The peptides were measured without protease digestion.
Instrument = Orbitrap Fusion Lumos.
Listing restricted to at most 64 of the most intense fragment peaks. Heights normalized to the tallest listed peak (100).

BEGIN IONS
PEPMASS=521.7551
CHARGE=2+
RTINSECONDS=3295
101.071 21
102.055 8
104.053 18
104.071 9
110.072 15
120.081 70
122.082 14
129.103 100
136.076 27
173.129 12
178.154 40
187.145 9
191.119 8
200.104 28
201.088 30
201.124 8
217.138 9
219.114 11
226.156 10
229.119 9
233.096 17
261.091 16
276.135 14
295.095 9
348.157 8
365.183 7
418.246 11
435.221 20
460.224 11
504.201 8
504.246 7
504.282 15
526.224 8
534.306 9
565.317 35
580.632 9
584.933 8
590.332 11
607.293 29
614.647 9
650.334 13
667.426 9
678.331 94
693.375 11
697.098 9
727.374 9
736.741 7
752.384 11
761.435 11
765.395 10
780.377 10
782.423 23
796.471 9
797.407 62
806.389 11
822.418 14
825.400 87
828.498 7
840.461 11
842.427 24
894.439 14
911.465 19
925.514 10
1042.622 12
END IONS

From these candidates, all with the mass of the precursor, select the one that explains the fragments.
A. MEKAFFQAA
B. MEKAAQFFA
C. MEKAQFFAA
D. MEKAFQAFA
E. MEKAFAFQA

The answer is MEKAFAFQA, option E.

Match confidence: almost certain
Fragment annotation: imm Q (101.071); imm E (102.055); imm M (104.053); imm F (120.081); y2-H2O (200.104); y2-NH3 (201.088); a2 (233.096); b2 (261.091); y3-NH3 (348.157); y3 (365.183); internal KAFA (418.246); b4 (460.224); b5 (607.293); a6 (650.334); b6 (678.331); y7-NH3 (765.395); y7 (782.423); a7 (797.407); b7 (825.400); y8-NH3 (894.439); y8 (911.465)